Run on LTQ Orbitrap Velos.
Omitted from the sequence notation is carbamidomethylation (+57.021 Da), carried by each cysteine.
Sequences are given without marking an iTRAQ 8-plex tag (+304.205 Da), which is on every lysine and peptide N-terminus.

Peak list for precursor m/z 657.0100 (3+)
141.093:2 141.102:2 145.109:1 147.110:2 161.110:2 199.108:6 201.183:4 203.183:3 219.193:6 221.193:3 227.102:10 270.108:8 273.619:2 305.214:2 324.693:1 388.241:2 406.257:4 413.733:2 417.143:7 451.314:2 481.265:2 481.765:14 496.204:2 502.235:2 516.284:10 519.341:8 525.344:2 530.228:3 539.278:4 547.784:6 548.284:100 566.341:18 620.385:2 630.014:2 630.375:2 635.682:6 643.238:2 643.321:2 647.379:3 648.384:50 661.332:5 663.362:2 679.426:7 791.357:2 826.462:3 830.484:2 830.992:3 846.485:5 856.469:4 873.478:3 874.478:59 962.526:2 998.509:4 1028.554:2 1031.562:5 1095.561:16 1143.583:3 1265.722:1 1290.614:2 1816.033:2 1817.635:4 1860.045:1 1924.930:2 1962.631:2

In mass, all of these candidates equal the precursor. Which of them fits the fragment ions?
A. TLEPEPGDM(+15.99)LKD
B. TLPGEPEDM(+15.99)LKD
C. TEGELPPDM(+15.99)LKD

A

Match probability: 0.99
Peak labels:
199.108,int. EP-CO
227.102,int. EP
270.108,int. PGD
305.214,whole tag
406.257,b(1)
413.733,y(4)^2
417.143,int. PGDM(+15.99)
496.204,int. PEPGD
516.284,y(7)-CH4SO^2
519.341,b(2)
530.228,int. PGDM(+15.99)L
539.278,y(7)-H2O^2
548.284,y(7)^2
566.341,y(2)
620.385,a(3)
630.375,b(3)-H2O
635.682,precursor-CH4SO^3
643.238,int. PEPGDM(+15.99)
648.384,b(3)
661.332,y(9)^2
679.426,y(3)
826.462,y(4)
846.485,a(5)
856.469,b(5)-H2O
874.478,b(5)
962.526,int. PGDM(+15.99)LK
998.509,y(6)
1028.554,b(7)
1031.562,y(7)-CH4SO
1095.561,y(7)
1143.583,b(8)
1290.614,b(9)